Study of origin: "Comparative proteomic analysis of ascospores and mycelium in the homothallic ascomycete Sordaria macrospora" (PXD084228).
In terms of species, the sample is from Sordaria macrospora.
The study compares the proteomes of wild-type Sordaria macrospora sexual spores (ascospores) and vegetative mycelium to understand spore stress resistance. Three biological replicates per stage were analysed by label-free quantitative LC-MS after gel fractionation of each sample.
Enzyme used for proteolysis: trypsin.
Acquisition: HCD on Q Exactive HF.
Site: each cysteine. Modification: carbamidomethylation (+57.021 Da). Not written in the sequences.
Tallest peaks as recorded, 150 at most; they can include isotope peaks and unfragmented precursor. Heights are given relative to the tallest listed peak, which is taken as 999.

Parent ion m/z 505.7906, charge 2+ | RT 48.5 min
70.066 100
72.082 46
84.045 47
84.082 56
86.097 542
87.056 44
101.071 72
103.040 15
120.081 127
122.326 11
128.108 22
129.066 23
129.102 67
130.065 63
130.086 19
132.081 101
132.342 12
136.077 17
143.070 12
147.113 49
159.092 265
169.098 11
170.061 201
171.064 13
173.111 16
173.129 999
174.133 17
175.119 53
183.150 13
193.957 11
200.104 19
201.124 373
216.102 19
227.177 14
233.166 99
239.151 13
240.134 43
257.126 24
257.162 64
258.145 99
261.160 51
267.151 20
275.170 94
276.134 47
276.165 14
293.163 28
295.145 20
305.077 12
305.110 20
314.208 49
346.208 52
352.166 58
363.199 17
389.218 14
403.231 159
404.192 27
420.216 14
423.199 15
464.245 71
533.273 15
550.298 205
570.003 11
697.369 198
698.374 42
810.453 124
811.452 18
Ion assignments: 175.119 = y1 +R | 550.298 = y4 +DIF | 697.369 = y5 +F | 810.453 = y6 +I | 201.124 = b2 +SL | 314.208 = b3 +I | 533.273 = y4-NH3 | 173.129 = a2 | 227.177 = int(LI) | 233.166 = int(IF-CO) | 261.160 = int(IF) | 86.097 = immonium L/I | 120.081 = immonium F | 174.133 = a2 M+1 | 698.374 = y5 M+1 | 811.452 = y6 M+1
Shortlist:
* SLIFDIFR	0.90
Mods: none
Molecular formula: C49H75N11O12
Error: +6.9 ppm
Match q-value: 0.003
Source protein: Nephrocystin 3-like N-terminal domain-containing protein (SMACR_06362, A0A8S8ZMR4)
Protein's organism: Sordaria macrospora
Observed mass: 1009.567 Da